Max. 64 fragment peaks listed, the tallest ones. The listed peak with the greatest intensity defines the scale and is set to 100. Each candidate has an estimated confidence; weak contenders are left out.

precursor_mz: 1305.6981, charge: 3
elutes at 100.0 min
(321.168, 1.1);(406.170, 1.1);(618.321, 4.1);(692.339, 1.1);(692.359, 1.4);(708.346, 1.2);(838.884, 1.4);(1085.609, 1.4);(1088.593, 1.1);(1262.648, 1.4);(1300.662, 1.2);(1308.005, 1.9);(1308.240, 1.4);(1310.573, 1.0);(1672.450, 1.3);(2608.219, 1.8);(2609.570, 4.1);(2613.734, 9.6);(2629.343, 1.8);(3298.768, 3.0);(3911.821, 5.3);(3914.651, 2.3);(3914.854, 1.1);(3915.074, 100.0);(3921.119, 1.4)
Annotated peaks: 406.17: b4; 618.32: b6; 1085.61: y10; 1300.66: y24-H2O(2+); 3915.07: p
Candidate: NSFGVIPSTPLAIHTPLMPNQSIDVSLPLNTLGPVM(ox)K (0.55); else anything else (0.45)
Observed mass: 3914.072 Da

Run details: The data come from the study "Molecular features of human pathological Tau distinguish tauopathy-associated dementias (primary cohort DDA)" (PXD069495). The sample was obtained from Homo sapiens. Recorded for this sample: material: cerebral cortex; clinical group: Alzheimer disease; extract: sarkosyl-insoluble fraction. Protein digestion was performed with trypsin. Instrument | timsTOF Pro.